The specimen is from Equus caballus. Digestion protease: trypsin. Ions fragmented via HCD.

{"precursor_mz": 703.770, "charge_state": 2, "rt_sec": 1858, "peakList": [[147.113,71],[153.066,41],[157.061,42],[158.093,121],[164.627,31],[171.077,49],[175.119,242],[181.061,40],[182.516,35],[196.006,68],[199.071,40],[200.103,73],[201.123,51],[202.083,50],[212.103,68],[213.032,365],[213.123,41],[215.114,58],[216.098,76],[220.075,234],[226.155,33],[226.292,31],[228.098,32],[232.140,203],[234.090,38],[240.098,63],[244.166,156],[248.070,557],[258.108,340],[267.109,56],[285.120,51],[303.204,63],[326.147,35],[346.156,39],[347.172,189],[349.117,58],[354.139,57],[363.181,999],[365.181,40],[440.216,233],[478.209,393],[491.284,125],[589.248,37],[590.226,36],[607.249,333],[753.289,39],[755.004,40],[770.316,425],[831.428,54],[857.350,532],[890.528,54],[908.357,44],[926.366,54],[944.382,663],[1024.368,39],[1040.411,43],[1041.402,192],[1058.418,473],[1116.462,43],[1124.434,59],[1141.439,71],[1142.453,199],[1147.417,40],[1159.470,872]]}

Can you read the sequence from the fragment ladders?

For the precursor at m/z 703.770 in charge state 2+, the neutral mass is 1405.525 Da.

y-ion series, C-terminus onward, starting at 19.018 (water plus a proton):
y1 175.119: +156.101 = R
y2 232.140: +57.021 = G
y3 363.181: +131.041 = M
y4 478.209: +115.028 = D
y5 607.249: +129.040 = E
y6 770.316: +163.067 = Y
y7 857.350: +87.034 = S
y8 944.382: +87.032 = S
y9 1058.418: +114.036 = N
y10 1159.470: +101.052 = T
Beyond the last y ion, up to the whole peptide (MH+): 247.06 = a gap that could be C(+57.02) + S

b-ion ladder, read starting at the N-terminus, from a single proton (1.007):
b2 248.070: +247.063 = a gap that could be C(+57.02) + S
b3 349.117: +101.047 = T

Combined: <gap 247.063>TNSSYEDMGR. These steps give only the mass of each gap.

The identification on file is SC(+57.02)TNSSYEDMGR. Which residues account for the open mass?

SC(+57.02) accounts for the 247.063 gap (calc. 247.063).
Peptide mass: 1405.524 Da (calculated).

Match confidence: 99%
Annotation: 158.093 y1-NH3+, 175.119 y1+, 202.083 internal-NS, 215.114 y2-NH3+, 216.098 internal-TN, 220.075 a2+, 232.140 y2+, 248.070 b2+, 346.156 y3-NH3+, 349.117 b3+, 363.181 y3+, 478.209 y4+, 590.226 y5-NH3+, 607.249 y5+, 753.289 y6-NH3+, 770.316 y6+, 857.350 y7+, 926.366 y8-H2O+, 944.382 y8+, 1040.411 y9-H2O+, 1041.402 y9-NH3+, 1058.418 y9+, 1142.453 y10-NH3+, 1159.470 y10+